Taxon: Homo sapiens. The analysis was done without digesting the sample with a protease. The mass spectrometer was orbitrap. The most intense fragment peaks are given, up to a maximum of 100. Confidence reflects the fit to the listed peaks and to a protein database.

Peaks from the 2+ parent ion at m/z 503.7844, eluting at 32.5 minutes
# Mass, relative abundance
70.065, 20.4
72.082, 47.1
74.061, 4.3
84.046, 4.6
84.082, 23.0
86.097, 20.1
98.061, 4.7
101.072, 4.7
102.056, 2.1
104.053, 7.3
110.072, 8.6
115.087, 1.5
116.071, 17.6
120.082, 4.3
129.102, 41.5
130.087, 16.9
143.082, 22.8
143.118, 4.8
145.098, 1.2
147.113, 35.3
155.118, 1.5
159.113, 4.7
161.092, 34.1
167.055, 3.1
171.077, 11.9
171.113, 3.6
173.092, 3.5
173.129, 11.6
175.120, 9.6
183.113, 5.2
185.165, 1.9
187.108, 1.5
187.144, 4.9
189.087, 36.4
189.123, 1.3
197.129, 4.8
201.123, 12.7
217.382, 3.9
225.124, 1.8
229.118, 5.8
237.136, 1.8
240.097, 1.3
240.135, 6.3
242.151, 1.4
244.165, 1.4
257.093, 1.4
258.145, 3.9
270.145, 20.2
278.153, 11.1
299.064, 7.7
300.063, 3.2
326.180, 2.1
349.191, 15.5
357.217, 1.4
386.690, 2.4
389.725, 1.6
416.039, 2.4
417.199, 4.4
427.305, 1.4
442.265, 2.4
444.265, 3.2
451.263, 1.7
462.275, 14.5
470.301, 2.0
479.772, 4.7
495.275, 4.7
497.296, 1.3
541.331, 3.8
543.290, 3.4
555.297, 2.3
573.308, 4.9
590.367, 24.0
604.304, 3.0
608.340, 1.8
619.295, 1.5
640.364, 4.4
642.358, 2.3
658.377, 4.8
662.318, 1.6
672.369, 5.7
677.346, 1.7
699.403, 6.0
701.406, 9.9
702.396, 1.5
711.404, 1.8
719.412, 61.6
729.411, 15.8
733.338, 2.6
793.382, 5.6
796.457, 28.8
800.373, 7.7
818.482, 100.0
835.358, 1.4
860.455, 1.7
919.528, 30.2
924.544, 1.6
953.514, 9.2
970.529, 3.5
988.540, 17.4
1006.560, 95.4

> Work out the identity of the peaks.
{"y1 +K": 147.113, "y2 +M": 278.153, "y3 +A": 349.191, "y4 +I": 462.275, "y5 +K": 590.367, "y6 +E": 719.412, "y7 +V": 818.482, "y8 +T": 919.528, "b2 +ST": 189.087, "b4 +VE": 417.199, "b6 +KI": 658.377, "b7 +A": 729.411, "b8 +M": 860.455, "y1-H2O": 129.102, "y1-NH3": 130.087, "y4-H2O": 444.265, "y6-H2O": 701.406, "y8-H2O^2+": 451.263, "b2-H2O": 171.077, "b3-H2O": 270.145, "b6-H2O": 640.364, "b7-H2O": 711.404, "a2": 161.092, "precursor-NH3^2+": 495.275, "precursor": 1006.560, "int. TV-CO": 173.129, "int. TV-H2O": 183.113, "int. TV": 201.123, "int. VE": 229.118, "int. EK-H2O": 240.135, "int. EK": 258.145, "int. EKIA": 442.265, "int. VEKI": 470.301, "imm V": 72.082, "imm T": 74.061, "imm E-H2O": 84.046, "imm K-NH3": 84.082, "imm L/I": 86.097, "imm E": 102.056, "imm M": 104.053}

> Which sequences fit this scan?
STVEKIAMK (confident)

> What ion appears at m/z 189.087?
The m/z 189.087 peak is b2, meaning the first 2 residues (ST), charge 1+.

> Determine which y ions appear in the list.
y1, y2, y3, y4, y5, y6, y7 and y8.

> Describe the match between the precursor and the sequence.
Calculation gives m/z 503.7837, hence an error of +1.4 ppm.